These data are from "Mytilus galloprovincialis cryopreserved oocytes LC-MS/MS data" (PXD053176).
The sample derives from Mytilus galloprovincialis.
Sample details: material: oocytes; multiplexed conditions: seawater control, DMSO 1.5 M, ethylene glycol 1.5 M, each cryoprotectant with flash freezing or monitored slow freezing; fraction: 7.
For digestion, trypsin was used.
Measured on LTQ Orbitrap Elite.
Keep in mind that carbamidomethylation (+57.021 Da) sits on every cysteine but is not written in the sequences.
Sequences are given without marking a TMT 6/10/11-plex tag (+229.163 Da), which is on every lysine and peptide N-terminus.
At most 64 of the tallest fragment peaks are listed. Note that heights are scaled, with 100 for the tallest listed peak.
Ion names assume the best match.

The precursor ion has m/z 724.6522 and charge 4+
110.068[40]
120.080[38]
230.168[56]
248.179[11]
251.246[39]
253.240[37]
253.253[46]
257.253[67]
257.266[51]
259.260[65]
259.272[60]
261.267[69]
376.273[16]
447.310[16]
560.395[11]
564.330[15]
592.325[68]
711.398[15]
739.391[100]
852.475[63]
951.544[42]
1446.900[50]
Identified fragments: 376.273 y1 +K | 447.310 y2 +A | 560.395 y3 +I | 592.325 b3 +SQF | 739.391 b4 +F | 852.475 b5 +I | 951.544 b6 +V | 564.330 a3 | 711.398 a4 | 110.068 imm. H | 120.080 imm. F | 230.168 tag ion
Sequence: SQFFIVHAGTEKEQQM[+15.9949]IAK (confidence 0.90)
Elemental formula: C122[13C]12H214N29[15N]3O36S
Theoretical neutral mass: 2894.5933 Da
Error: -4.7 ppm
From protein: Vitellogenin domain-containing protein (MGAL_10B068583, A0A8B6DJL7)
Position in protein: 777-795
Protein's organism: Mytilus galloprovincialis
Measured neutral mass: 2894.580 Da
Residues the ladder does not order: S1-F3, H7-M16